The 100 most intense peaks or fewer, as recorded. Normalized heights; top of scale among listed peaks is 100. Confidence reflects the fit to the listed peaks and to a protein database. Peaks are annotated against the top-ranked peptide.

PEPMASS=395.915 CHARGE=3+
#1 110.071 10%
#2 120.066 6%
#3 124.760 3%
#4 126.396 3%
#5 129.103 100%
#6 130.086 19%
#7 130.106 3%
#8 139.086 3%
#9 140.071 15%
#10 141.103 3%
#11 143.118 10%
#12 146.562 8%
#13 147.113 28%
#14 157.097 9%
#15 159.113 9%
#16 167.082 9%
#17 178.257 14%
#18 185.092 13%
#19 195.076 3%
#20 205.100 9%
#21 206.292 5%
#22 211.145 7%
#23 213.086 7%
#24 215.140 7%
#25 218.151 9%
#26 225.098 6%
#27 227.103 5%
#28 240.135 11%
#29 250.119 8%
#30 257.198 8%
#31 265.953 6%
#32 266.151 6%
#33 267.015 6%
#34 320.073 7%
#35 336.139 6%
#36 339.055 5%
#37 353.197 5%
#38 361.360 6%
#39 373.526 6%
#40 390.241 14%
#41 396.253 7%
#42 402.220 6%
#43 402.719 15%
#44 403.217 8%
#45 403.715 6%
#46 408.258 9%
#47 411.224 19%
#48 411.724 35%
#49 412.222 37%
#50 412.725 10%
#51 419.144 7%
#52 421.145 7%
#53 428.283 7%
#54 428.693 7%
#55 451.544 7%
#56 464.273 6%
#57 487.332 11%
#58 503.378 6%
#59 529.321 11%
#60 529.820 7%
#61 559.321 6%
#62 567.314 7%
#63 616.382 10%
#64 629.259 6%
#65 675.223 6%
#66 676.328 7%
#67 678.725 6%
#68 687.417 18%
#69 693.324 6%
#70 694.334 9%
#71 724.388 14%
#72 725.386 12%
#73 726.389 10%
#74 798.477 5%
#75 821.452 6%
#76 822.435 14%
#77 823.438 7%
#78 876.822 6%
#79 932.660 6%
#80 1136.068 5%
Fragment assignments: 147.11 (y1+ +K) | 487.33 (y4+ +ARL) | 616.38 (y5+ +E) | 687.42 (y6+ +A) | 408.26 (y7++ +K) | 529.32 (y9++ +LE) | 129.10 (y1-H2O+) | 130.09 (y1-NH3+) | 798.48 (y7-NH3+) | 464.27 (y8-NH3++) | 390.24 (precursor-NH3+++) | 130.11 (y1-H2O+ isotope) | 529.82 (y9++ isotope)
Possible peptides: {"KLEKAEARLK": 0.99}
PTMs: none; Chemical formula: C52H96N16O15; Calculated monoisotopic mass: 1184.7241 Da; Bonds covered: 6 of 9; Species: Homo sapiens

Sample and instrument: The sample material stems from Homo sapiens. The study profiles HLA class I and class II (HLA-DR) ligandomes of primary acute myeloid leukemia tumor samples and two AML cell lines to look for endogenous neoantigens from recurrent shared mutations such as NPM1. Thirteen patient PBMC samples were each measured three times with complementary acquisition methods on an Orbitrap Elite, and the cell lines were measured on a Fusion Lumos. Cell lysis, HLA class I capture with W6/32 or HLA-DR capture with L243 on Protein A Sepharose, acetic acid elution, MWCO filtration, C18 StageTip desalting; nanoLC-MS/MS on in-house C18 columns, Orbitrap Elite (patients) or Fusion Lumos (cell lines). The sample: clinical group: acute myeloid leukemia; extract: HLA-bound peptides (immunoprecipitation). No protease digestion was performed before the peptides were measured. Fragmentation was carried out by HCD.